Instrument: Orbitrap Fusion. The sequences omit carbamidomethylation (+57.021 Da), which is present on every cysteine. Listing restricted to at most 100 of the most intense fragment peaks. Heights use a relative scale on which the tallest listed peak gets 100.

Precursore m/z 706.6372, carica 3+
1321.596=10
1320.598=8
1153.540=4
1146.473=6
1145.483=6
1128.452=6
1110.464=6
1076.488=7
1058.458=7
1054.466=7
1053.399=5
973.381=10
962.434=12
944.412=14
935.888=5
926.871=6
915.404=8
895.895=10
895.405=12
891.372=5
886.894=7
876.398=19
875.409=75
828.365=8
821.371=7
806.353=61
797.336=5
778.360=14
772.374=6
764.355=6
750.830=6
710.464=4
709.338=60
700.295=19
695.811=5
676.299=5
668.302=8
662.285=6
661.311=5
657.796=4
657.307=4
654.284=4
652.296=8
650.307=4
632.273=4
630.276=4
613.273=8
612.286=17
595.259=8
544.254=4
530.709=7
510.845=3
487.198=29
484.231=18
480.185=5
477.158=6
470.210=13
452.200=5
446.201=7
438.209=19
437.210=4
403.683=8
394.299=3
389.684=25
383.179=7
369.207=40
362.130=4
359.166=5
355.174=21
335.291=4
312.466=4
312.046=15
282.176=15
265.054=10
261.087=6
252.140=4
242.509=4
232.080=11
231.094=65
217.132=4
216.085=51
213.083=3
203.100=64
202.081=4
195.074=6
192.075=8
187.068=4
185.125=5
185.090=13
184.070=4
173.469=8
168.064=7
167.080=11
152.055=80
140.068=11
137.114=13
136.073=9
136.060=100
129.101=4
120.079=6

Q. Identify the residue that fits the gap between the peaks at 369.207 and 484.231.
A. The observed gap, 115.024, agrees with the residue mass of aspartate (D), 115.027.

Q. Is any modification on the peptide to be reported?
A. Reportable modification: yes; a heavy SILAC label on K5, phosphorylation on S12 and a heavy SILAC label on R18.

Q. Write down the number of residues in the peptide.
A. Peptide length = 18 residues.

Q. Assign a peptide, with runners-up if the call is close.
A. TEMDK(+8.01)SPFNSPS(+79.97)PQDSPR(+10.01) - 99%

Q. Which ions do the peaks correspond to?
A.
  120.079 immonium F
  167.080 int. SP-H2O
  184.070 int. NS-H2O
  185.090 int. SP
  185.125 y1
  202.081 int. NS
  203.100 a2
  213.083 b2-H2O
  231.094 b2
  252.140 int. DK(+8.01)
  261.087 int. EM
  265.054 int. PS(+79.97)
  282.176 y2
  355.174 y6++
  359.166 int. PFN
  362.130 b3
  369.207 y3
  383.179 int. MDK(+8.01)
  389.684 y7-H3PO4++
  438.209 y8-H3PO4++
  446.201 int. SPFN
  470.210 int. MDK(+8.01)S
  477.158 b4
  484.231 y4
  487.198 y8++
  530.709 y9++
  595.259 b5-H2O
  612.286 y5
  613.273 b5
  700.295 b6
  709.338 y6
  772.374 y14-H3PO4++
  778.360 y7-H3PO4
  797.336 b7
  821.371 y14++
  875.409 y8-H3PO4
  876.398 y8-H3PO4 iso1
  895.405 y16-H3PO4++
  895.895 y16-H3PO4++ iso1
  935.888 y16-NH3++
  944.412 b8
  962.434 y9-H3PO4
  973.381 y8
  1058.458 b9
  1076.488 y10-H3PO4
  1128.452 b10-NH3
  1145.483 b10
  1146.473 b10 iso1
  1320.598 y12-H3PO4
  1321.596 y12-H3PO4 iso1

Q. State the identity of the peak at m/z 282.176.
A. The signal at m/z 282.176 corresponds to y2, namely the last 2 residues (PR), charge 1+.

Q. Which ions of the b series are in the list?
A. b2, b3, b4, b5, b6, b7, b8, b9 and b10.